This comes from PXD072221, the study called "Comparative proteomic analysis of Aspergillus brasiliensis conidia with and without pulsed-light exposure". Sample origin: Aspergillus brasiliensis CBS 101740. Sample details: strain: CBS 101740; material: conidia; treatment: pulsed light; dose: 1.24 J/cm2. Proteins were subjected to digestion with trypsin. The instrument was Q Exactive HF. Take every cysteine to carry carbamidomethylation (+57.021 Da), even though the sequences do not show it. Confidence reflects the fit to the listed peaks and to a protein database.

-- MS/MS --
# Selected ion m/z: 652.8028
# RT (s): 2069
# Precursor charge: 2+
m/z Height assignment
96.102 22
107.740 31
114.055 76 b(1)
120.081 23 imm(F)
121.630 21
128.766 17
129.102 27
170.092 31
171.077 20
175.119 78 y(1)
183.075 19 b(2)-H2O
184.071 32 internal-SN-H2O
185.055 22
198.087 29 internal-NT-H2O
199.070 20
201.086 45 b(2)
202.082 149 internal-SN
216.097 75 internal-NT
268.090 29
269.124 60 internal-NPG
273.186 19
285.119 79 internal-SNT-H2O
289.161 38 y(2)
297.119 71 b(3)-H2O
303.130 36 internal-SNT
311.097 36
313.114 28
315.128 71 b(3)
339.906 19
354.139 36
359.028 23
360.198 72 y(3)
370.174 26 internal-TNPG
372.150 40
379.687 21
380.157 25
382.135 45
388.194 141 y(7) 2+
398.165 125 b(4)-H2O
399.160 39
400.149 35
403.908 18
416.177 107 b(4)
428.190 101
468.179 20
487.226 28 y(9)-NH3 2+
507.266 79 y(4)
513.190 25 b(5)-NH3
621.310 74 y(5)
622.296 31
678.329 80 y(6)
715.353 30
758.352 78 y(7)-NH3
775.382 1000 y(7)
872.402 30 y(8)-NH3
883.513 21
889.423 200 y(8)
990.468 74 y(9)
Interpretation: [+42.0106]-ASNTNPGNFANR [99%]
Mods: acetylation on the N-terminus
Elemental formula: C53H81N19O20
Monoisotopic mass: 1303.5905 Da
Bonds covered: 11 of 11
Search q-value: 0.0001
From protein: Conidiation-specific protein 10 (ASPBRDRAFT_39626, A0A1L9USE4)
Protein positions: 2-13
Organism: Aspergillus brasiliensis